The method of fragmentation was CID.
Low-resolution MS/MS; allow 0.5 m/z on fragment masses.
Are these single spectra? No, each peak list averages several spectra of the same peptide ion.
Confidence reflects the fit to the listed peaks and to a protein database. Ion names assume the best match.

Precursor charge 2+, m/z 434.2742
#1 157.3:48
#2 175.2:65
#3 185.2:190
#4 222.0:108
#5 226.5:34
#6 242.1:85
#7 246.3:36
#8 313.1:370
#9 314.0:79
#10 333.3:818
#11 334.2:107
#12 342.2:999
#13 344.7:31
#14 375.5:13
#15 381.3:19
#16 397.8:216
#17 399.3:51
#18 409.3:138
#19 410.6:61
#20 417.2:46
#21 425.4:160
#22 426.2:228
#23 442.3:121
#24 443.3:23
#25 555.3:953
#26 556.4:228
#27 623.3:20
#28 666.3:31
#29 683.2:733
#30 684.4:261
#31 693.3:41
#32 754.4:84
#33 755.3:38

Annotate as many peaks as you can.
| m/z | ion |
|---|---|
| 175.2 | y1 |
| 185.2 | b2 |
| 222.0 | y4^2 |
| 246.3 | y2 |
| 313.1 | b3 |
| 342.2 | y6^2 |
| 409.3 | b4-NH3 |
| 425.4 | precursor-H2O^2 |
| 426.2 | b4 |
| 442.3 | y4 |
| 443.3 | y4+i |
| 555.3 | y5 |
| 556.4 | y5+i |
| 666.3 | y6-NH3 |
| 683.2 | y6 |
| 693.3 | b7 |
| 754.4 | y7 |
| 755.3 | y7+i |

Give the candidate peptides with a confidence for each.
LAQLPVAR (almost certain)